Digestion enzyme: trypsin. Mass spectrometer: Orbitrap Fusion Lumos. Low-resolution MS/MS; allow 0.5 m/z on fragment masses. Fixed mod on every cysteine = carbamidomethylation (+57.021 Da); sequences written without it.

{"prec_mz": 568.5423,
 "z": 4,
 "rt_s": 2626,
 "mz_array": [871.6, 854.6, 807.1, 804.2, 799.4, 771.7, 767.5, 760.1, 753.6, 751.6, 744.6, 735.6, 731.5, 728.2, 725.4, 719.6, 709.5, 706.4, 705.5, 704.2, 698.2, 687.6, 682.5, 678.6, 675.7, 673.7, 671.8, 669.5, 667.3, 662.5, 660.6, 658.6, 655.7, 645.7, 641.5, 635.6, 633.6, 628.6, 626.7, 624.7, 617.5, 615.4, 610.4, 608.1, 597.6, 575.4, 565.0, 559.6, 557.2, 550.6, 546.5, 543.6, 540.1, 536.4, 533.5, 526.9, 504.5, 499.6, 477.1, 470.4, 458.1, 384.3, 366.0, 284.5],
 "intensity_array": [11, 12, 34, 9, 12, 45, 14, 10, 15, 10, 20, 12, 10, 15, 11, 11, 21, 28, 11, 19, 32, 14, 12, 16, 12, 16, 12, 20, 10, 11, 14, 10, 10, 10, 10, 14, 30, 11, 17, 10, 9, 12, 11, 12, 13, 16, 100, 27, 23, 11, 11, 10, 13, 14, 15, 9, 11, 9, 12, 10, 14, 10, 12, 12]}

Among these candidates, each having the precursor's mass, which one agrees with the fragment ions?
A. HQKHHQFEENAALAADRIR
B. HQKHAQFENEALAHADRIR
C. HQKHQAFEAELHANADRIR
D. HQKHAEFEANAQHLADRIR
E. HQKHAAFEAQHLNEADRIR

HQKHQAFEAELHANADRIR, labeled C. Ion matches (b and y): 7 for A, 13 for B, 15 for C, 11 for D and 9 for E.

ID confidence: 99%
Assigned peaks: y6 at 744.6; y9++ at 533.5; y11++ at 633.6; y12++ at 698.2; y13++ at 771.7; y14++ at 807.1; b11++ at 660.6